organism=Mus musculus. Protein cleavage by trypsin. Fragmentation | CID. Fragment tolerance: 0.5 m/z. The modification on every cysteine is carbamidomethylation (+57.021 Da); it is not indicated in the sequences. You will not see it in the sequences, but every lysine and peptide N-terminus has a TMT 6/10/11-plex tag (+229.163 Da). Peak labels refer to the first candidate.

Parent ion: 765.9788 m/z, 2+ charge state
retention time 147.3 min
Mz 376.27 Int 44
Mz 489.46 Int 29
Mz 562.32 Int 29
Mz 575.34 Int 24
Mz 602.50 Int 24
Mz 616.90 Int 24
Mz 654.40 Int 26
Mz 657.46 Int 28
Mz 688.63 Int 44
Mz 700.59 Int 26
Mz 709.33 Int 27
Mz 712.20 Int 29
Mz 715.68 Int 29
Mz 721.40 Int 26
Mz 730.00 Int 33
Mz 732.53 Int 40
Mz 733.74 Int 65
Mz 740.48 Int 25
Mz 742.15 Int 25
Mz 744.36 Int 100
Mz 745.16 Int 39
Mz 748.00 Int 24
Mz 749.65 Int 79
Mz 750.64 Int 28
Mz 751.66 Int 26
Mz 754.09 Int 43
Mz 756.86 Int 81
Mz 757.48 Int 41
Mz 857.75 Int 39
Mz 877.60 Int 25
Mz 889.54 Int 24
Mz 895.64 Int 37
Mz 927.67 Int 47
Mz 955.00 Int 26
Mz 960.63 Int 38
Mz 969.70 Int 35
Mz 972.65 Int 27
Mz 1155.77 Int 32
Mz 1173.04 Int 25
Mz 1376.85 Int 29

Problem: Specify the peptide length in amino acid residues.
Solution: It has 9 residues.

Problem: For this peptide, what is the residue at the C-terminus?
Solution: Lysine [K].

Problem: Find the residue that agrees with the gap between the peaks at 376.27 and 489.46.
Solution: Delta = 113.19; match: leucine or isoleucine (L/I) (residue mass 113.08).

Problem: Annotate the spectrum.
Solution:
376.27  y1
489.46  y2
602.50  y3
972.65  y6
1173.04  y8
688.63  b4
1155.77  b8
756.86  prec-H2O(2+)

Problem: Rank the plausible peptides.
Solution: ETVELQLLK
Confidence in the match: high, 99%